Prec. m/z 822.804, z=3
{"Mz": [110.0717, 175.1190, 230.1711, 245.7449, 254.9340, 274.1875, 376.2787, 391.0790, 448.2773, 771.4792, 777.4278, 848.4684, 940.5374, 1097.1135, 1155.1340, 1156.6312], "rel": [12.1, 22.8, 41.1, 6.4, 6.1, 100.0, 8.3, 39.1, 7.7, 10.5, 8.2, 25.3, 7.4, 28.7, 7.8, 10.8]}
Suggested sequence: (tmt)-FAISELFAK(tmt)N(deam)DLAVVDVR [0.80]; another sequence or form [0.20]
Precursor neutral mass: 2465.390 Da
Fragment matches: {"274.1875": "y2", "230.1711": "whole tag", "1097.1135": "b16^2+", "848.4684": "b11^2+", "175.1190": "y1", "771.4792": "y7", "777.4278": "b5", "448.2773": "b2", "940.5374": "b13^2+"}

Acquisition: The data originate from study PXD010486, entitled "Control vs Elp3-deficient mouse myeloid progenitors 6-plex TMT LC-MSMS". The sample was taken from Mus musculus. The study asks how loss of the tRNA-modifying Elongator subunit Elp3 changes the proteome of mouse bone marrow myeloid progenitors. Three pooled control (Elp3fl/fl) and three Elp3-deficient (Elp3fl/fl vav-iCre) samples were labelled with TMT 6-plex, combined and analysed together. FACS-sorted Lin- Sca1- Kit+ cells; RIPA lysis, methanol-chloroform precipitation, TCEP/iodoacetamide, trypsin; TMT 6-plex labelling, offline C18 reversed-phase fractionation into 10 pools; nanoLC C18, Q Exactive Plus, top-20 DDA HCD. Conditions of this sample: material: bone marrow myeloid progenitor cells (Lineage- Sca1- Kit+); genotypes mixed: control (Elp3 floxed) and Elp3-deficient (Elp3 floxed vav-iCre), 3 each. The proteins were cleaved with trypsin.